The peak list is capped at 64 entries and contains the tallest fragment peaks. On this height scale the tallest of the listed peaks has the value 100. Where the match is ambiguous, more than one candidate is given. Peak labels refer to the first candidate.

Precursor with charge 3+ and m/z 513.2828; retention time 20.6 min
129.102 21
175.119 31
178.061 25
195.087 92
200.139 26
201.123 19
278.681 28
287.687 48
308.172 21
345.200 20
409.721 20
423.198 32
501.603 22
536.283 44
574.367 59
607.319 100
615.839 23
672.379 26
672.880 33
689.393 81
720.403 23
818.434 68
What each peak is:
175.119  y1
574.367  y5
287.687  y5^2+
689.393  y6
345.200  y6^2+
818.434  y7
409.721  y7^2+
615.839  y11^2+
672.379  y12^2+
195.087  b2
308.172  b3
423.198  b4
536.283  b5
607.319  b6
720.403  b7
200.139  y3-NH3^2+
278.681  y5-H2O^2+
672.880  y12^2+ 13C
Sequences that fit:
1) GHLDIALEDGTIKR, 0.50
2) GHLDIALEDGTLKR, 0.50
The sequence fits with Ile and with Leu.

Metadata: The sample: material: biological traces on historical clothing; extract: SDS-PAGE single band, trypsin digest. Digestion was done with trypsin. Recorded on Orbitrap Astral.